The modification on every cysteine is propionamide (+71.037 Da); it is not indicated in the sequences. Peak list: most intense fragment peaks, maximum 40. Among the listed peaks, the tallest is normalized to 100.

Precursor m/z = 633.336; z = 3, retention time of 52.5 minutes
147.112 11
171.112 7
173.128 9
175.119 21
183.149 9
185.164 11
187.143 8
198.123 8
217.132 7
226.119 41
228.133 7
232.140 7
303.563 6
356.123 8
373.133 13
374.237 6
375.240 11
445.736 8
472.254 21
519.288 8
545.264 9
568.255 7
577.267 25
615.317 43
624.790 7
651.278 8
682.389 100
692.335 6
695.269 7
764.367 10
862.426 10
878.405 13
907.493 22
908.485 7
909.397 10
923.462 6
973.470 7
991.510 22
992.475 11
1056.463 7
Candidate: VQPHETWLPQPLPAER [probable, 90%]
Elemental formula: C87H132N24O24 | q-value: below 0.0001 | Protein match: Sorting nexin-15 (SNX15, Q148E7) | Location: 156-171 | Observed mass: 1896.986 Da | Order taken from the database: V1-Q2, P3-T6, P9-Q10, P11-L12, P13-E15
Ions assigned: 175.12 y1, 198.12 internal QP-CO, 226.12 internal QP, 228.13 b2, 445.74 y8-NH3(2+), 472.25 y4, 682.39 y6, 692.34 b6, 764.37 internal PHETWL, 878.41 b7, 907.49 y8, 973.47 b8-H2O, 991.51 b8

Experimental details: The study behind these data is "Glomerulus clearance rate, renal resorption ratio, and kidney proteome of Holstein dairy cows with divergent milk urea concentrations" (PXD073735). The sample originates from Bos taurus. The protease here was trypsin. Spectra from Q Exactive HF.